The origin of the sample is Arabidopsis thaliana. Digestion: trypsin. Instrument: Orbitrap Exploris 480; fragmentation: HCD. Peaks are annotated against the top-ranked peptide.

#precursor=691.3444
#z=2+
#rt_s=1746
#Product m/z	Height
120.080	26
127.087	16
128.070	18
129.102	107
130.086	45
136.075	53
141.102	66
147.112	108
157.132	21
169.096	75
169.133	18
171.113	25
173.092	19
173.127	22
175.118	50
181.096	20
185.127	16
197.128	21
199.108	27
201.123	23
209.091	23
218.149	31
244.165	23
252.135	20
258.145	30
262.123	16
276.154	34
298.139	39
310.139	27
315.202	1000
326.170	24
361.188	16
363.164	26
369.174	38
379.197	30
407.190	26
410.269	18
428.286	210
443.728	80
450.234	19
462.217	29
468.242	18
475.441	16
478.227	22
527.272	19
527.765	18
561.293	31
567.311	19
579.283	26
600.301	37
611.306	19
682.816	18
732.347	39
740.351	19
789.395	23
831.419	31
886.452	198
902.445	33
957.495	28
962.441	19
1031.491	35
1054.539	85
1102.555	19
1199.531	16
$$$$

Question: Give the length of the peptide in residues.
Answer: It contains 13 residues.

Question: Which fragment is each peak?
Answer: 147.112 -> y1, 276.154 -> y2, 462.217 -> y4, 789.395 -> y7, 886.452 -> y8, 443.728 -> y8^2, 1054.539 -> y10, 129.102 -> y1-H2O, 130.086 -> y1-NH3, 258.145 -> y2-H2O, 209.091 -> b2-H2O, 310.139 -> b3-H2O, 407.190 -> b4-H2O, 478.227 -> b5-H2O, 199.108 -> a2, 326.170 -> internal-PVE

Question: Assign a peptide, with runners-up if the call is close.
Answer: EPTPAPVEVADEK
Probability: 0.99
Other contenders: nothing close

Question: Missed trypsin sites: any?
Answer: None were missed.

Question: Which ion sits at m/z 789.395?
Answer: m/z 789.395 corresponds to y7, i.e. the last 7 residues (VEVADEK), charge 1+.